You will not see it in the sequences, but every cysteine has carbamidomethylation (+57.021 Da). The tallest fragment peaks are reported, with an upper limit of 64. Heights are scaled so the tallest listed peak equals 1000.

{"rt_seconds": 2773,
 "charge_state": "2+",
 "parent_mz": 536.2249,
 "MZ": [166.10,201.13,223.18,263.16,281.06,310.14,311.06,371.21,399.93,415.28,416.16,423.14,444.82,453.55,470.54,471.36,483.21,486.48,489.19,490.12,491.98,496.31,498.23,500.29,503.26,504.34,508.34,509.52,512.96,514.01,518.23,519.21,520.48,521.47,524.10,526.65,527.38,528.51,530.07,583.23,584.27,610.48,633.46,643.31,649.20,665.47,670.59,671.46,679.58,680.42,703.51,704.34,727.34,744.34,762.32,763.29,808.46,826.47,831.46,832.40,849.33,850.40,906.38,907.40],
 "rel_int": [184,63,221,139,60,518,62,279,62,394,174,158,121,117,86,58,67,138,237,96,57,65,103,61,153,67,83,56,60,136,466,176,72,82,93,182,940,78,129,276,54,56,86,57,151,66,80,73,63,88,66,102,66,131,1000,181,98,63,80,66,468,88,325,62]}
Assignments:
166.10 y1
223.18 y2
310.14 y3
423.14 y4
583.23 y5
727.34 y7
489.19 b5
649.20 b6
762.32 b7
849.33 b8
906.38 b9
744.34 b7-H2O
527.38 precursor-H2O++
490.12 b5 iso1
584.27 y5 iso1
763.29 b7 iso1
850.40 b8 iso1
907.40 b9 iso1
Peptide call: QSEGSCISGF - 99%
Molecular formula: C43H66N12O18S | Calculated monoisotopic mass: 1070.4339 Da | Error: +1.3 ppm | Matched intensity: 51% | Bonds covered: 6 of 9 | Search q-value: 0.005

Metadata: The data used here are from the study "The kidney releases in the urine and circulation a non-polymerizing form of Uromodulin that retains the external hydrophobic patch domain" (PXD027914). The sample was obtained from Homo sapiens. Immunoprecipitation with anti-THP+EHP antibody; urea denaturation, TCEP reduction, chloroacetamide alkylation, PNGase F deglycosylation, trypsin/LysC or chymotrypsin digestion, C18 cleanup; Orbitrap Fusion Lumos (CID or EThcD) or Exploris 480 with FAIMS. Recorded for this sample: method: Orbitrap Fusion Lumos, chymotrypsin digest, CID. The digest was prepared with chymotrypsin. Fragmentation was done with CID. MS2 resolution: low (0.5 m/z tolerance).